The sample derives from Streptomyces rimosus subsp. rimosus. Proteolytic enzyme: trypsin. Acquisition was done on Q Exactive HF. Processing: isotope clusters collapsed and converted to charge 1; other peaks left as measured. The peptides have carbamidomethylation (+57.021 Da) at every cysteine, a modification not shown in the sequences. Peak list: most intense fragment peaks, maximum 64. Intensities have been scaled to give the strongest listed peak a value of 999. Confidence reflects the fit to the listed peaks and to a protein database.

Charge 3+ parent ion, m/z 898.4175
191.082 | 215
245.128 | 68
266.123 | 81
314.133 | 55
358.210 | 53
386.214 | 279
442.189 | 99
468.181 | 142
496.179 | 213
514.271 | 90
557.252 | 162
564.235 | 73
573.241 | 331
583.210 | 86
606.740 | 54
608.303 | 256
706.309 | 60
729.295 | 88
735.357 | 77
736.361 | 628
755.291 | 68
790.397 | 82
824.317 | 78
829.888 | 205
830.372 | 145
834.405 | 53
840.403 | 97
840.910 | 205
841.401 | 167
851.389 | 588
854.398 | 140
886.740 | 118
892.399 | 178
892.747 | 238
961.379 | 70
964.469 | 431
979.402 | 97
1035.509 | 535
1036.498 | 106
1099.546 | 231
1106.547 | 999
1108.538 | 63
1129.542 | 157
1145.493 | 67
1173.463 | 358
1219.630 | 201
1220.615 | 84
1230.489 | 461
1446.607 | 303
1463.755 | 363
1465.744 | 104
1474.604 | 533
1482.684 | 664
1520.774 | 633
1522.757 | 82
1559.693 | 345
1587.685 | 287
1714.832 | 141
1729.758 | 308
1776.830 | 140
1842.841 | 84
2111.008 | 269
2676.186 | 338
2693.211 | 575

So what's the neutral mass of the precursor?
Multiplying (m/z − 1.00728) by 3 gives a neutral mass of 2692.231 Da.

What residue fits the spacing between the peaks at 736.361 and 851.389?
The step is 115.028; aspartate (D) has residue mass 115.027 and matches it.

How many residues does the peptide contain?
Peptide length = 26 residues.

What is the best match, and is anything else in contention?
[Acetyl]-SDNHSTASHGHGPFIAAIDQGTTSSR (prob. 99%)

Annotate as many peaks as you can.
ion	m/z
y2-NH3	245.13
PFI internal	358.21
a4	468.18
b4	496.18
b5	583.21
b12-H2O^2	606.74
y6	608.30
b14-NH3^2	729.30
y7	736.36
b7	755.29
b8-H2O	824.32
y8	851.39
parent-H2O^3	892.40
parent-NH3^3	892.75
b9-H2O	961.38
y9	964.47
b9	979.40
y10	1035.51
y22^2	1099.55
y11	1106.55
b11	1173.46
y12	1219.63
b12	1230.49
a14	1446.61
y14	1463.76
b14	1474.60
y15	1520.77
a15	1559.69
b15	1587.69
y17	1714.83
b17	1729.76
b18	1842.84
y21	2111.01

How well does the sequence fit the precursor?
By calculation the m/z is 898.4148, which means an error of +3.0 ppm.